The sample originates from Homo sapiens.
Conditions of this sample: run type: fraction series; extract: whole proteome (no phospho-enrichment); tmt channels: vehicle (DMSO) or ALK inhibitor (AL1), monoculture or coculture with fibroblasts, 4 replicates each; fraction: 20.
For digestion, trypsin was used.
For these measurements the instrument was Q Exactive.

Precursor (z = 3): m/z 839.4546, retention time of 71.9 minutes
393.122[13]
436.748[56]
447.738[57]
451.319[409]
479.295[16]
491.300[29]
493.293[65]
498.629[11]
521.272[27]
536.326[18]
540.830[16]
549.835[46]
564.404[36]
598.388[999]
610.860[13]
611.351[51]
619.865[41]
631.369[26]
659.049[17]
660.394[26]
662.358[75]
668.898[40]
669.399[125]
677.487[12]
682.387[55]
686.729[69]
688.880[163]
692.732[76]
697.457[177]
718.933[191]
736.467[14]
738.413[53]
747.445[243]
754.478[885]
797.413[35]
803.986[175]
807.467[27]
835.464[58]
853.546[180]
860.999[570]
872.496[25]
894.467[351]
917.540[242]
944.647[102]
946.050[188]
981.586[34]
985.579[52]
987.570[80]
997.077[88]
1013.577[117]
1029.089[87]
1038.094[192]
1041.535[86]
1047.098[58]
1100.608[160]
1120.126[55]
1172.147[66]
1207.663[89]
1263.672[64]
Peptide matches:
1. [TMTpro]-HGYPLIIYDVFPDAC[Carbamidomethyl]K[TMTpro] (0.99)
Elemental formula: C106[13C]14H180N22[15N]4O30S | Explained intensity: 22% | Bonds covered: 12 of 15 | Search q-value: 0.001 | Protein: 3-hydroxyisobutyrate dehydrogenase, mitochondrial (HIBADH, P31937) | Taxon: Homo sapiens | Precursor neutral mass: 2515.342 Da
Peak assignments: 451.319: y1 | 894.467: y5 | 688.880: b9^2+ | 1041.535: y6 | 662.358: b3 | 493.293: b6^2+ | 447.738: y5^2+ | 436.748: b5^2+ | 682.387: y3 | 738.413: b10^2+ | 985.579: b6 | 611.351: y2 | 549.835: b7^2+ | 797.413: y4 | 521.272: y6^2+ | 631.369: b8^2+ | 872.496: b5 | 540.830: b7-H2O^2+